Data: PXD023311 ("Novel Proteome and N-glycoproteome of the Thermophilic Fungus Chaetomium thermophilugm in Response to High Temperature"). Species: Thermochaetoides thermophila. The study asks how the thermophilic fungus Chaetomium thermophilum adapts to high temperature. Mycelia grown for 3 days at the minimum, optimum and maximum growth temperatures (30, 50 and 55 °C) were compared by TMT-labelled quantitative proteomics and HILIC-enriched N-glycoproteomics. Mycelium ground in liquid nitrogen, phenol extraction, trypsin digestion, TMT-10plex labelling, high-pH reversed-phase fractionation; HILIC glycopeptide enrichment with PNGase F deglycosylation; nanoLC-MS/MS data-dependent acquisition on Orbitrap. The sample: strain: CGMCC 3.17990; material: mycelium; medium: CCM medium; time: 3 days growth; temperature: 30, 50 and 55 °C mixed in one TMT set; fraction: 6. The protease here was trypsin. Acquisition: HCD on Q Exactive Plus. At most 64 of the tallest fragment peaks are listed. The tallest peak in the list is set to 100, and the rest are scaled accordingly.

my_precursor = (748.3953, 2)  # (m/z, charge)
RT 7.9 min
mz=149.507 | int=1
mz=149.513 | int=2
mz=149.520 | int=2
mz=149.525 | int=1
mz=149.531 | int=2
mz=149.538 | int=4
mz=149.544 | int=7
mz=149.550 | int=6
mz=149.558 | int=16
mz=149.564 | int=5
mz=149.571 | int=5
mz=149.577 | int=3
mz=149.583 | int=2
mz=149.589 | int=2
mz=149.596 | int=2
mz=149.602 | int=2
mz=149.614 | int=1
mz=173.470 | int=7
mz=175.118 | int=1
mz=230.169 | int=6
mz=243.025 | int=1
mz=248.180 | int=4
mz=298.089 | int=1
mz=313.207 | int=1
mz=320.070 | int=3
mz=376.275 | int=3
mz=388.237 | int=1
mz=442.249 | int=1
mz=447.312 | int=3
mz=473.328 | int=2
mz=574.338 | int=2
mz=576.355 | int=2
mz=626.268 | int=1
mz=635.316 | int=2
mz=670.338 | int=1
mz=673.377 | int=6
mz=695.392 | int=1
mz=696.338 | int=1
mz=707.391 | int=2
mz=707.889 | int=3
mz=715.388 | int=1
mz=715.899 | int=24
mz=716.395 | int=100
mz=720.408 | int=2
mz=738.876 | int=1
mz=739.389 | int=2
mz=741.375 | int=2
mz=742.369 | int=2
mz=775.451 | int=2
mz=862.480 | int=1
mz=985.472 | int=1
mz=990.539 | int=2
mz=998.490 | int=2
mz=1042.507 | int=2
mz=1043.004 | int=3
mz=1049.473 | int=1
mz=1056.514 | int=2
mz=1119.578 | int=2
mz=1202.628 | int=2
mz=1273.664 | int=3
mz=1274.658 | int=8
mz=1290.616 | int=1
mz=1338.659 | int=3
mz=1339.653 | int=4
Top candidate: [+229.1629]-M[+15.9949]EQSAQEAK[+229.1629], strong, 90%
Modifications: a TMT 6/10/11-plex tag on the N-terminus, oxidation on M1 and a TMT 6/10/11-plex tag on K9 | Formula: C56[13C]8H108N14[15N]2O22S | Theoretical neutral mass: 1494.7754 Da | Error: +0.4 ppm | Bond coverage: 7 of 8 | From protein: Hsp90 chaperone protein kinase-targeting subunit (CTHT_0026190, G0S6B8) | Location: 475-483 | Species: Chaetomium thermophilum | Order taken from the database: A5-Q6
Peak annotations:
* 376.275 = y1
* 447.312 = y2
* 576.355 = y3
* 775.451 = y5
* 862.480 = y6
* 990.539 = y7
* 1119.578 = y8
* 1049.473 = b7
* 442.249 = b2-64
* 985.472 = b7-64
* 1056.514 = b8-64
* 716.395 = precursor-64^2
* 739.389 = precursor-18^2
* 230.169 = whole tag